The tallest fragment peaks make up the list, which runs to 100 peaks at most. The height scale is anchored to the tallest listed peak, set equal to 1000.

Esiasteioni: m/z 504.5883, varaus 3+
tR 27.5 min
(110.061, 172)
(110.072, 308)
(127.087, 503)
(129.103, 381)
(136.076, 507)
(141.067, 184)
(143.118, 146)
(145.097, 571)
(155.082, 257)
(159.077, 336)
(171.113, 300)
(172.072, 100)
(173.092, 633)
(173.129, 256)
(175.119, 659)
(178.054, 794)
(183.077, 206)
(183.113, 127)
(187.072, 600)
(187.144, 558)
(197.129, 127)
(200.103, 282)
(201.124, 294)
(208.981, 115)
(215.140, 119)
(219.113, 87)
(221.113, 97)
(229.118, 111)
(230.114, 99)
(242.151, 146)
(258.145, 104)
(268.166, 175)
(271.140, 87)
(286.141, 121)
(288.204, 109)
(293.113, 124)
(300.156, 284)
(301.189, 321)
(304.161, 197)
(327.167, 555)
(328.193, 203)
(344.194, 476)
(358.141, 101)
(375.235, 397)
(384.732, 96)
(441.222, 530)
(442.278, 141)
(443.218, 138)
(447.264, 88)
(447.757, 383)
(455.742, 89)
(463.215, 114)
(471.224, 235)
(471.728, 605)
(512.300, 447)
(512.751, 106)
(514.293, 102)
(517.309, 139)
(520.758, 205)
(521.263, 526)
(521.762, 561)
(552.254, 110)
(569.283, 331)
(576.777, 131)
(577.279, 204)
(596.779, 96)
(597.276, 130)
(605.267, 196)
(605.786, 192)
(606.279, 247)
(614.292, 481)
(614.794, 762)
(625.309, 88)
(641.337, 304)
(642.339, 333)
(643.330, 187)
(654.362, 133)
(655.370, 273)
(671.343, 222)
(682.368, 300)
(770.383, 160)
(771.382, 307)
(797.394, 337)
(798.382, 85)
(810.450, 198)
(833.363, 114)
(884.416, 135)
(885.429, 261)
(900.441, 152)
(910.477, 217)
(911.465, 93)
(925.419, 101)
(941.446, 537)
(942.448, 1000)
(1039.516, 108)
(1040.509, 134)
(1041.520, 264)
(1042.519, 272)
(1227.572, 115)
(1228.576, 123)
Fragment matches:
H immonium: 110.072
a2: 145.097
b2-H2O: 155.082
b2: 173.092
y1: 175.119
b3-H2O: 268.166
VGN internal: 271.140
GEV internal: 286.141
y2: 288.204
IGE internal: 300.156
y3: 375.235
y8²⁺: 471.224
y4: 512.300
y9²⁺: 520.758
y10-NH3²⁺: 576.777
y5: 641.337
y6: 770.383
y7: 884.416
y8: 941.446
y9: 1040.509
Match: ATIGEVGNEEHSLR
Estimated confidence: almost certain
Formula: C62H102N20O24
Calculated mass: 1510.7376 Da
Backbone bonds with an ion: 10 of 13
Stretches of unproven order: A1-T2, I3-E5

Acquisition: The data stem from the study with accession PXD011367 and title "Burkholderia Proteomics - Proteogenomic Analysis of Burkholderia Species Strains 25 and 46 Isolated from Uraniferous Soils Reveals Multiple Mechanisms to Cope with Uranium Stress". The origin of the sample is Burkholderia sp. H5.7(2011). Sample conditions: strain: SRS-46; genome: SAMN08567954; material: cells; treatment: uranyl nitrate; dose: 1000 µM uranium; time: 1 day; medium: 4 M medium with 0.04% yeast extract. Proteins were proteolysed with trypsin. Instrument: Q Exactive.